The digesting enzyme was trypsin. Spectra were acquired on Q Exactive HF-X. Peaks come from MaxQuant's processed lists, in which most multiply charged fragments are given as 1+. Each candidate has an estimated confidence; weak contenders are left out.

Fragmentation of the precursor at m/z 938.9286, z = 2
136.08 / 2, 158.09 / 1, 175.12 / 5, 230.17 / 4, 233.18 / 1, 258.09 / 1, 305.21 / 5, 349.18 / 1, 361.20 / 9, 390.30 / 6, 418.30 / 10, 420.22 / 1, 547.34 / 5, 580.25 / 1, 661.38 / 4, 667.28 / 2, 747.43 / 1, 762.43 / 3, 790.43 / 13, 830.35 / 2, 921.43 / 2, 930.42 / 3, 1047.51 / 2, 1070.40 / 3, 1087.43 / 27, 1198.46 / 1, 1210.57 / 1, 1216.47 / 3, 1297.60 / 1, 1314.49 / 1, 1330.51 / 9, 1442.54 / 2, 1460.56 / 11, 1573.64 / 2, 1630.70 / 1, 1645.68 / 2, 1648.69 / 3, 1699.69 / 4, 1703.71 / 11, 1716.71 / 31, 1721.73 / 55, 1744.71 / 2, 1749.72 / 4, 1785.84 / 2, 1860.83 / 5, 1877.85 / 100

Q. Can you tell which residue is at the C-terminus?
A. Arginine (R)

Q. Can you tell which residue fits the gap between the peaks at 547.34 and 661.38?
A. With a residue mass of 114.04, asparagine (N) matches the gap of 114.04.

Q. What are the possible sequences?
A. [TMTpro]-IENEPC[Carbamidomethyl]YSC[Carbamidomethyl]ASSR
Certainty: confident, 99%
Competing matches: none

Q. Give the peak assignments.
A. y1 175.12 | y3 349.18 | y4 420.22 | y5 580.25 | y6 667.28 | y7 830.35 | y9 1087.43 | y10 1216.47 | y11 1330.51 | b1 418.30 | b2 547.34 | b3 661.38 | b4 790.43 | b6 1047.51 | b7 1210.57 | b8 1297.60 | y1-NH3 158.09 | y9-NH3 1070.40 | y10-H2O 1198.46 | a1 390.30 | a4 762.43 | p-NH3²⁺ 930.42 | imm(Y) 136.08 | cleaved tag 305.21

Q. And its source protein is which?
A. Plexin-B2-like (LOC103062773, A0A9F5ICG2), residues 639 to 651.

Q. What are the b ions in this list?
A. b1, b2, b3, b4, b6, b7 and b8.

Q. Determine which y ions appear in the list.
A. y1, y3, y4, y5, y6, y7, y9, y10 and y11.